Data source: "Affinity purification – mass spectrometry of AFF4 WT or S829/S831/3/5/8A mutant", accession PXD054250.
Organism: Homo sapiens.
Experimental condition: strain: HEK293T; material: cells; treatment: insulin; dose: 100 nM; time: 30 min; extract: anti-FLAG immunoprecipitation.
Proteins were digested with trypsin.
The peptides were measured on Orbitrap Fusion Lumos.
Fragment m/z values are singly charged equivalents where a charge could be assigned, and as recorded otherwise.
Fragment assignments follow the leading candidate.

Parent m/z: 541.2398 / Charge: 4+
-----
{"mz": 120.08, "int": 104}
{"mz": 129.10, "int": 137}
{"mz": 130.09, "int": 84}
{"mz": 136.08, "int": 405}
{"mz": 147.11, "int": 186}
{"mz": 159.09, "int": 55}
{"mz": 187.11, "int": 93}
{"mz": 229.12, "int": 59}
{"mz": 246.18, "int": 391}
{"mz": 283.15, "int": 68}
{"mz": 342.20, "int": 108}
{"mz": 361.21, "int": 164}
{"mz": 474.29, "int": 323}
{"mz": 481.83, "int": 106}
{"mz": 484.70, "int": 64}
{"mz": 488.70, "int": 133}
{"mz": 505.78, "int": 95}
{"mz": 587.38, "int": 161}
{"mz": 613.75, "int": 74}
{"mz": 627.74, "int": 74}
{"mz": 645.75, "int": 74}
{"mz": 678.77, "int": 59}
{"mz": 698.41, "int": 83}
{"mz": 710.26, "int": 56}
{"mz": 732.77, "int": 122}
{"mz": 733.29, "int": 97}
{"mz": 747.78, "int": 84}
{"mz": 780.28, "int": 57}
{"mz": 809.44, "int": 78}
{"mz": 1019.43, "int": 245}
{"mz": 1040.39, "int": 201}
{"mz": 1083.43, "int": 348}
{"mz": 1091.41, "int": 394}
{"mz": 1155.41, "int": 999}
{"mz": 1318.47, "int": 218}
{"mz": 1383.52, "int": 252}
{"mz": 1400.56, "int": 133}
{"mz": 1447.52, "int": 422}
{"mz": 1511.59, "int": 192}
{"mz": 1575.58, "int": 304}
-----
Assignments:
ion	m/z
y1-H2O+	129.10
y1-NH3+	130.09
imm. Y	136.08
y1+	147.11
internal LD	229.12
y2+	246.18
internal LLD	342.20
y3+	361.21
y4+	474.29
y5+	587.38
y6-NH3+	698.41
b8+	1040.39
b9-CH4SO+	1091.41
b9+	1155.41
b10+	1318.47
b11-CH4SO+	1383.52
b11+	1447.52
b12-CH4SO+	1511.59
b12+	1575.58
First choice: DQM[+15.9949]QQQLNDYEQLLDVK with a calcium ion in place of two protons (+37.947 Da) (unlocalised) (90%)
Protein: Lamin-B1 (LMNB1, P20700) | Residues: 351-367 | Taxon: Homo sapiens | Observed mass: 2160.930 Da